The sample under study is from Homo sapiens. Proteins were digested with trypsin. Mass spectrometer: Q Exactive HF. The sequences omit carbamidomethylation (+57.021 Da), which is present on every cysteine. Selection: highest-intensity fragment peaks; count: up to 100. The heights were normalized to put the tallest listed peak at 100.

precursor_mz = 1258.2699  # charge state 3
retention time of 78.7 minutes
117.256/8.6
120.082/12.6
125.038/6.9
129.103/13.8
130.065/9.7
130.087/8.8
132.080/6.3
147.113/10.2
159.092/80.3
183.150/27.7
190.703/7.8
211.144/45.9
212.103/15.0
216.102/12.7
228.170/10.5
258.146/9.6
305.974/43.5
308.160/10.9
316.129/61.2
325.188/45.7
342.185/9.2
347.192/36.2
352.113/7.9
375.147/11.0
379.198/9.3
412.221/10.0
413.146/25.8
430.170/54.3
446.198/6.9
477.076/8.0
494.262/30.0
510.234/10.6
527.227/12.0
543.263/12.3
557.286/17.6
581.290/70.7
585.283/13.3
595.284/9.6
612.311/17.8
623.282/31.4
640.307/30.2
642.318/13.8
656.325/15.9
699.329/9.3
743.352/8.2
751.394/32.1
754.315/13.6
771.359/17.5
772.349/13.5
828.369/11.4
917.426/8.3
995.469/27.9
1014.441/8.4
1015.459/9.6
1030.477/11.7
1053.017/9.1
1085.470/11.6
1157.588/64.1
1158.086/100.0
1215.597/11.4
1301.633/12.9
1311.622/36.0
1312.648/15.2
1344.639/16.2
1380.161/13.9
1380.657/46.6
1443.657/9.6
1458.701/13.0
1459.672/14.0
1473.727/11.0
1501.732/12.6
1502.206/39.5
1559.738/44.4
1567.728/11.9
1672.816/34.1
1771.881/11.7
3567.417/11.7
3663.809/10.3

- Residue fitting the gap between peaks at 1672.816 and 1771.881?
  A gap of 99.065 fits valine (V), residue mass 99.068.

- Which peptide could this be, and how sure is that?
  WENPLMGWASTADPLSNMVLTFSTKEDAVSFAEK
Probability correct: 99%

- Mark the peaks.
  1158.086	y21++ isotope
159.092	immonium W
581.290	y5
1157.588	y21++
316.129	b2
430.170	b3
1380.657	b25-H2O++
211.144	int. PL
325.188	int. NPL
1559.738	y14
347.192	y3
1311.622	y12
1672.816	y15
751.394	y7
623.282	b5-NH3
640.307	b5
494.262	y4
995.469	y9
183.150	int. PL-CO
413.146	b3-NH3
612.311	a5
771.359	b6
1344.639	y25++
656.325	y12++
212.103	int. NP
1380.161	y26++
129.103	y1-H2O
754.315	b6-NH3
585.283	int. PLMGW
1458.701	y13
120.082	immonium F
1501.732	y28++
527.227	b4
1771.881	y16
1085.470	b9
828.369	b7
375.147	int. MGW
147.113	y1
412.221	int. PLSN
258.146	y2-H2O
342.185	int. PLM
130.087	y1-NH3
1014.441	b8
743.352	a6

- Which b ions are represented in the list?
  b2, b3, b4, b5, b6, b7, b8 and b9.

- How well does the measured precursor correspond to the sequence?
  Theoretical m/z = 1258.2673, thus error = +2.1 ppm.

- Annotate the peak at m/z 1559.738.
  At m/z 1559.738 the ion is y14, which denotes the last 14 residues (TFSTKEDAVSFAEK), charge 1+.